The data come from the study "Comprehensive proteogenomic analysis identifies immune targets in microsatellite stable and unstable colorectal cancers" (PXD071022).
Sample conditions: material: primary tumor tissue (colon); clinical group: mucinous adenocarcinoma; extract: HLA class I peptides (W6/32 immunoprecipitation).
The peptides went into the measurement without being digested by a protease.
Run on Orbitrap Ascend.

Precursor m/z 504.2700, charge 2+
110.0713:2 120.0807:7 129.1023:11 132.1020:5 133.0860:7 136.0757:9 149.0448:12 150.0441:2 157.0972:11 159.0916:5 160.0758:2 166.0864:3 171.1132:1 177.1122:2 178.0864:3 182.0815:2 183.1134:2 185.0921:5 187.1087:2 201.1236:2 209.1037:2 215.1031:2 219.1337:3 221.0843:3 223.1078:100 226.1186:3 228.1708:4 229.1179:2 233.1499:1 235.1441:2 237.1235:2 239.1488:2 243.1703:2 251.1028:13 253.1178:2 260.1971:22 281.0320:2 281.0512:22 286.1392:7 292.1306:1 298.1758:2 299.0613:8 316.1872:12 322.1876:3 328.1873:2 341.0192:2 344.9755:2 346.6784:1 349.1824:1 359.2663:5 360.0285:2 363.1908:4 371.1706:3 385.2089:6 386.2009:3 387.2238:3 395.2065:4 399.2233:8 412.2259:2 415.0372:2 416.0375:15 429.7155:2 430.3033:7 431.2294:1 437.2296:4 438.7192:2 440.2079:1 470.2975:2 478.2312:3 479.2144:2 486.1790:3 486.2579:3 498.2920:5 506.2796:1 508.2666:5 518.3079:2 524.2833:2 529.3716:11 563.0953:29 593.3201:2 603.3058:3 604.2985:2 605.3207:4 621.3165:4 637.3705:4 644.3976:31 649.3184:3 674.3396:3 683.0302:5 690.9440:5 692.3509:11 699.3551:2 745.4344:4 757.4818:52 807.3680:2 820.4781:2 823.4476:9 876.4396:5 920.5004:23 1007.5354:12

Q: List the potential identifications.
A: SPWLHAPSL (confident, 99%)

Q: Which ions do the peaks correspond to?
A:
110.07	immonium H
132.10	y1
157.10	a2
159.09	immonium W
185.09	b2
201.12	y2-H2O
219.13	y2
298.18	y3-H2O
316.19	y3
346.68	b6²⁺
371.17	b3
386.20	b7-H2O²⁺
387.22	y4
395.21	b7²⁺
412.23	y7²⁺
429.72	b8-H2O²⁺
438.72	b8²⁺
524.28	y5
593.32	a5
603.31	b5-H2O
621.32	b5
637.37	y6
674.34	b6-H2O
692.35	b6
823.45	y7
876.44	b8
920.50	y8
1007.54	precursor
Probably mixed in: SYIDVAVKL, 2+, precursor 504.29. Ions: b2 251.10, y2 260.20, y3 359.27, y4 430.30, b4 479.21, y5 529.37, y6 644.40, b6 649.32, y7 757.48